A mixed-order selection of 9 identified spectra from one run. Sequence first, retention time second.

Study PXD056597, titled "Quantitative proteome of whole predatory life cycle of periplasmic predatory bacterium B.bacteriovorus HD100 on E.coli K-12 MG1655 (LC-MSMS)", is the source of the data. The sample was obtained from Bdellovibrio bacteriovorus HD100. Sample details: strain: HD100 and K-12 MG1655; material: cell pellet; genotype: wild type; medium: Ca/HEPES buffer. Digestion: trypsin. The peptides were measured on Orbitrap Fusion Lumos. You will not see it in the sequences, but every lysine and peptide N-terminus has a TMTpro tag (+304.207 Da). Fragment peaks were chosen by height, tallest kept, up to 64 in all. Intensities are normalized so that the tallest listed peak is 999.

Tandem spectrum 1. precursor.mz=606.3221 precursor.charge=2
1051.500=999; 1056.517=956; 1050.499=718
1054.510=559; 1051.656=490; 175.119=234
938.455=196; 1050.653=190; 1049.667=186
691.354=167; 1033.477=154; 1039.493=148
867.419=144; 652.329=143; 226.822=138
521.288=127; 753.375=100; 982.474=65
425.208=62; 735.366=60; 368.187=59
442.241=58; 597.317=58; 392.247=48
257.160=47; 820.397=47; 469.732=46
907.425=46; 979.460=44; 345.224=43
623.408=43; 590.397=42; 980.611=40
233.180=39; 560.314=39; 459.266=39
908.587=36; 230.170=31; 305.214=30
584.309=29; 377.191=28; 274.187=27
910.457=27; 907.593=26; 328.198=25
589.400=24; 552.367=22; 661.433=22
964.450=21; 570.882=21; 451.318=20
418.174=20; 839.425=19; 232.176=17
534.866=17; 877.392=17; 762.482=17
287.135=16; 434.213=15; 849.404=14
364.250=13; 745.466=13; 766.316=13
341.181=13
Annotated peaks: {"175.12": "y1+", "274.19": "y2+", "345.22": "y3+", "459.27": "y4+", "560.31": "y5+", "691.35": "y6+", "820.40": "y7+", "392.25": "b1+", "521.29": "b2+", "652.33": "b3+", "753.38": "b4+", "867.42": "b5+", "938.46": "b6+", "257.16": "y2-NH3+", "328.20": "y3-NH3+", "442.24": "y4-NH3+", "735.37": "b4-H2O+", "849.40": "b5-H2O+", "364.25": "a1+", "839.43": "a5+", "910.46": "a6+", "597.32": "p-H2O++", "287.14": "int TNA", "418.17": "int MTNA", "305.21": "whole tag"}
Call: SEMTNAVR, 0.99
Eluted at 36.9 min

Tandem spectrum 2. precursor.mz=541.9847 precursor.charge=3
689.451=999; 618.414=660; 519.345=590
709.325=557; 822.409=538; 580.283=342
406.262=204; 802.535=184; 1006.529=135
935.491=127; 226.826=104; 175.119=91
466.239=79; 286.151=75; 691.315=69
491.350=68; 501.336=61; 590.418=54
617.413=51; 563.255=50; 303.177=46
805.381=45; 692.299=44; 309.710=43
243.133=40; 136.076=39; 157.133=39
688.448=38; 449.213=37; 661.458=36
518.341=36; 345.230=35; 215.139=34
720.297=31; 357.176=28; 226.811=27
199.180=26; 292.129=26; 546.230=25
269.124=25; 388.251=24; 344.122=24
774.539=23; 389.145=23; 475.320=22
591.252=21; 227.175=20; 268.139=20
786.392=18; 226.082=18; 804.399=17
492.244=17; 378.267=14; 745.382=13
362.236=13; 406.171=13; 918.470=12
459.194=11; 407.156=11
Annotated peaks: {"175.12": "y1+", "303.18": "y2+", "466.24": "y3+", "580.28": "y4+", "709.33": "y5+", "822.41": "y6+", "935.49": "y7+", "1006.53": "y8+", "406.26": "b1+", "519.35": "b2+", "618.41": "b3+", "689.45": "b4+", "802.54": "b5+", "286.15": "y2-NH3+", "449.21": "y3-NH3+", "563.26": "y4-NH3+", "691.32": "y5-H2O+", "692.30": "y5-NH3+", "804.40": "y6-H2O+", "805.38": "y6-NH3+", "918.47": "y7-NH3+", "501.34": "b2-H2O+", "378.27": "a1+", "491.35": "a2+", "590.42": "a3+", "661.46": "a4+", "774.54": "a5+", "199.18": "int IL-CO", "215.14": "int LE-CO", "227.18": "int IL", "243.13": "int LE", "292.13": "int YQ", "357.18": "int LEN", "389.15": "int ENY-H2O", "406.17": "int NYQ", "407.16": "int ENY", "136.08": "imm Y"}
Call: TLVAILENYQR, 0.99
Eluted at 85.8 min

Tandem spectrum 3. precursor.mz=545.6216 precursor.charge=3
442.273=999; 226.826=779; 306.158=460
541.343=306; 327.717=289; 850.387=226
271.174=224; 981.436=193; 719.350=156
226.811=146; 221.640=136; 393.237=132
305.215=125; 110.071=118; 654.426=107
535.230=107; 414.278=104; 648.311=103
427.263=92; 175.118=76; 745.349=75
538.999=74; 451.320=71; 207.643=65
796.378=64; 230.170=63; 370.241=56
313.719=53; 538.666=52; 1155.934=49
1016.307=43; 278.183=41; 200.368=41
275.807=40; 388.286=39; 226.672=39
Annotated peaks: {"175.12": "y1+", "306.16": "y2+", "535.23": "y4+", "648.31": "y5+", "719.35": "y6+", "850.39": "y7+", "981.44": "y8+", "442.27": "b1+", "221.64": "b1++", "541.34": "b2+", "271.17": "b2++", "654.43": "b3+", "327.72": "b3++", "393.24": "b4++", "414.28": "a1+", "110.07": "imm H", "305.22": "whole tag"}
Call: HVLMMALNDMR, 0.99
Eluted at 74.8 min

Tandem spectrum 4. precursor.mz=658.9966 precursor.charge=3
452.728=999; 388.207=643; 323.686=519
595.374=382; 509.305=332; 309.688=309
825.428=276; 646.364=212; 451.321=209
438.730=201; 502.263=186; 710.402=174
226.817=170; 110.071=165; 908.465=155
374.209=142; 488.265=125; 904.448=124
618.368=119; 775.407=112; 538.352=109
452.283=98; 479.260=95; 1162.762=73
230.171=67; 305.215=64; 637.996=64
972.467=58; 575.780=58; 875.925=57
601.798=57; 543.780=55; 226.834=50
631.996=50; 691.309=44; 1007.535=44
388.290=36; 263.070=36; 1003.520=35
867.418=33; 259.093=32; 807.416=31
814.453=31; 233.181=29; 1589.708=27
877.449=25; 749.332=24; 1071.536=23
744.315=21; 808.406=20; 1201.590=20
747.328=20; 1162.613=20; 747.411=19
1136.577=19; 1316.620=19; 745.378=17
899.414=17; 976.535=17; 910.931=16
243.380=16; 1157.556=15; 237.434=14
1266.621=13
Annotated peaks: {"451.32": "y1+", "538.35": "y2+", "595.37": "y3+", "710.40": "y4+", "825.43": "y5+", "972.47": "y6+", "1071.54": "y7+", "452.28": "b1+", "509.31": "b2+", "646.36": "b3+", "323.69": "b3++", "775.41": "b4+", "388.21": "b4++", "904.45": "b5+", "452.73": "b5++", "1003.52": "b6+", "502.26": "b6++", "575.78": "b7++", "807.42": "y5-H2O+", "808.41": "y5-NH3+", "908.47": "y6-CH4SO+", "1007.54": "y7-CH4SO+", "1136.58": "y8-CH4SO+", "1201.59": "b8-CH4SO+", "618.37": "a3+", "747.41": "a4+", "259.09": "int EE", "263.07": "int M(ox)D", "110.07": "imm H", "305.22": "whole tag"}
Call: FGHEEVM(ox)DDGSK, 0.99
Eluted at 44.2 min

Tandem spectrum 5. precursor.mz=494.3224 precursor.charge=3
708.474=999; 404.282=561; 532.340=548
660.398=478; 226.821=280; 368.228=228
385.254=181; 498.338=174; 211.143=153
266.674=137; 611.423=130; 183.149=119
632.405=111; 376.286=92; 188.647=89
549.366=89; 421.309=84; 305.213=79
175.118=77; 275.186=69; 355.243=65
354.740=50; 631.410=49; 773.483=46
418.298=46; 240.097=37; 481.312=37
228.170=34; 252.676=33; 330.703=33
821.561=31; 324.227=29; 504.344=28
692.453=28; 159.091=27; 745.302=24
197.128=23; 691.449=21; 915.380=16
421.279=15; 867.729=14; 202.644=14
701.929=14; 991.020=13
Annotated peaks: {"175.12": "y1+", "385.25": "y3+", "498.34": "y4+", "611.42": "y5+", "708.47": "y6+", "354.74": "y6++", "821.56": "y7+", "404.28": "b1+", "532.34": "b2+", "660.40": "b3+", "773.48": "b4+", "368.23": "y3-NH3+", "481.31": "y4-NH3+", "691.45": "y6-NH3+", "376.29": "a1+", "504.34": "a2+", "632.41": "a3+", "183.15": "int LP-CO", "211.14": "int LP", "324.23": "int LPL", "421.28": "int PLLP", "305.21": "whole tag"}
Call: VQQLPLLPLR, 0.99
Eluted at 84.0 min

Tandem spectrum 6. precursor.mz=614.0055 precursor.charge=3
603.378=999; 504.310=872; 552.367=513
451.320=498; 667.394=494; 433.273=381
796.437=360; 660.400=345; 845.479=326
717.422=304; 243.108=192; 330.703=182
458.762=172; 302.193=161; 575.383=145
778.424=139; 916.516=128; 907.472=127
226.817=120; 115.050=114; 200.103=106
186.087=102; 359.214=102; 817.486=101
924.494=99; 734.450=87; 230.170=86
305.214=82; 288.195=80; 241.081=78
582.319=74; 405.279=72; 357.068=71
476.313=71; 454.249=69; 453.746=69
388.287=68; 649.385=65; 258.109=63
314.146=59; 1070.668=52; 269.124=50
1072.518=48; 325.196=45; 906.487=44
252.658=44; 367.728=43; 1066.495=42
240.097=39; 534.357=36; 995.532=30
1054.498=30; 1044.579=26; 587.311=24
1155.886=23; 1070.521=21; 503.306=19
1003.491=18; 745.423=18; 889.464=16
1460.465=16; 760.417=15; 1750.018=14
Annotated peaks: {"451.32": "y1+", "552.37": "y2+", "667.39": "y3+", "796.44": "y4+", "924.49": "y5+", "995.53": "y6+", "433.27": "b1+", "504.31": "b2+", "603.38": "b3+", "660.40": "b4+", "717.42": "b5+", "845.48": "b6+", "916.52": "b7+", "1044.58": "b8+", "534.36": "y2-H2O+", "649.39": "y3-H2O+", "325.20": "y3-H2O++", "778.42": "y4-H2O+", "906.49": "y5-H2O+", "907.47": "y5-NH3+", "453.75": "y5-H2O++", "405.28": "a1+", "476.31": "a2+", "575.38": "a3+", "817.49": "a6+", "115.05": "int GG", "186.09": "int GQ", "200.10": "int QA", "240.10": "int QE-H2O", "243.11": "int GGQ", "258.11": "int QE", "314.15": "int GGQA", "305.21": "whole tag", "454.25": "y5-H2O++ iso1"}
Call: QAVGGQAQEDTK, 0.99
Eluted at 36.8 min

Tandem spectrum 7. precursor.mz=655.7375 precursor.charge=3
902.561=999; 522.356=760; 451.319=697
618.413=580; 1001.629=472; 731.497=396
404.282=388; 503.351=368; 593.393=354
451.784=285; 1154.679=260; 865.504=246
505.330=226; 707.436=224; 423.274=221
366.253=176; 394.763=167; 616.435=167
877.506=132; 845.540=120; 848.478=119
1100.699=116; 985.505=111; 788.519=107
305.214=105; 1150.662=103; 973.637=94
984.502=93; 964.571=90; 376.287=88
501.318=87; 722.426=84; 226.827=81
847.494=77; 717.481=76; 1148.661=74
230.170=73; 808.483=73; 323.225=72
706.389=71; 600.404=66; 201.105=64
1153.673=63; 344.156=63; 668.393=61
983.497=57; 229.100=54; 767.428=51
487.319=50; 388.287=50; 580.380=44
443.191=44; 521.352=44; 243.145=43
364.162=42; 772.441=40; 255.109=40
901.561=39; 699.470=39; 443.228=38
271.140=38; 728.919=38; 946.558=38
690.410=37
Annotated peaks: {"451.32": "y1+", "522.36": "y2+", "593.39": "y3+", "707.44": "y4+", "808.48": "y5+", "865.50": "y6+", "964.57": "y7+", "404.28": "b1+", "505.33": "b2+", "618.41": "b3+", "731.50": "b4+", "788.52": "b5+", "845.54": "b6+", "902.56": "b7+", "1001.63": "b8+", "1100.70": "b9+", "690.41": "y4-NH3+", "847.49": "y6-H2O+", "848.48": "y6-NH3+", "946.56": "y7-H2O+", "722.43": "y13-NH3++", "487.32": "b2-H2O+", "600.40": "b3-H2O+", "376.29": "a1+", "973.64": "a8+", "271.14": "int GGGV", "344.16": "int GTNA", "305.21": "whole tag"}
Call: VTIIGGGVVGTNAAK, 0.99
Eluted at 70.9 min

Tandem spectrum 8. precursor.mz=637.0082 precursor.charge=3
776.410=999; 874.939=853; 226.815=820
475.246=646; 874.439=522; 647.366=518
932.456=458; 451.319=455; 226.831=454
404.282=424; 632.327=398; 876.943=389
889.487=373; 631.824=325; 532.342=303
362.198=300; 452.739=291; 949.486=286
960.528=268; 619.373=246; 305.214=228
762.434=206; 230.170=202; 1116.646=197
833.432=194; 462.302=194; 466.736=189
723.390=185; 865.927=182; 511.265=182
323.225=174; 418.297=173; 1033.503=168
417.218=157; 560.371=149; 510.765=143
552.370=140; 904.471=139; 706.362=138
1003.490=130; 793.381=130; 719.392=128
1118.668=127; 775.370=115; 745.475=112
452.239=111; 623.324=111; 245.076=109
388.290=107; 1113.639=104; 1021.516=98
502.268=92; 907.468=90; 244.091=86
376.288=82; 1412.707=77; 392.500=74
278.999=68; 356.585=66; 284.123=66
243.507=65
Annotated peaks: {"723.39": "y6+", "362.20": "y6++", "949.49": "y8+", "475.25": "y8++", "510.77": "y9++", "631.82": "y11++", "404.28": "b1+", "532.34": "b2+", "647.37": "b3+", "776.41": "b4+", "889.49": "b5+", "960.53": "b6+", "502.27": "y4-NH3+", "706.36": "y6-NH3+", "932.46": "y8-NH3+", "466.74": "y8-NH3++", "1003.49": "y9-NH3+", "376.29": "a1+", "619.37": "a3+", "244.09": "int QD", "245.08": "int DE", "284.12": "int PEG", "305.21": "whole tag", "511.27": "y9++ iso1", "632.33": "y11++ iso1"}
Call: VQDELAPEGFSTRR, 0.99
Eluted at 55.9 min

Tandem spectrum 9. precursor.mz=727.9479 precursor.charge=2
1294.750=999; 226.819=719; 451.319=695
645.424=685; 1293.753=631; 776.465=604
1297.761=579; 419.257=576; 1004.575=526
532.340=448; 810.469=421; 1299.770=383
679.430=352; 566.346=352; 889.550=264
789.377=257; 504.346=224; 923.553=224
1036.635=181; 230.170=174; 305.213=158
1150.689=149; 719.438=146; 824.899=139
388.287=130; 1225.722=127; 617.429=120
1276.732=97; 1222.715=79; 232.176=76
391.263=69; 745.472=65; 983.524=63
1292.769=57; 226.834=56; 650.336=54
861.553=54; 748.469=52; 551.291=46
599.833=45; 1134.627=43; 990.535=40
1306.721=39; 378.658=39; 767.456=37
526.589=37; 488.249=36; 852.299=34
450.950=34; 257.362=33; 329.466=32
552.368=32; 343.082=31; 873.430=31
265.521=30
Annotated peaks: {"451.32": "y1+", "566.35": "y2+", "679.43": "y3+", "810.47": "y4+", "923.55": "y5+", "1036.64": "y6+", "419.26": "b1+", "532.34": "b2+", "645.42": "b3+", "776.47": "b4+", "889.55": "b5+", "1004.58": "b6+", "391.26": "a1+", "504.35": "a2+", "617.43": "a3+", "748.47": "a4+", "861.55": "a5+", "719.44": "p-NH3++", "305.21": "whole tag"}
Call: NLLMLDK, 0.99
Eluted at 77.8 min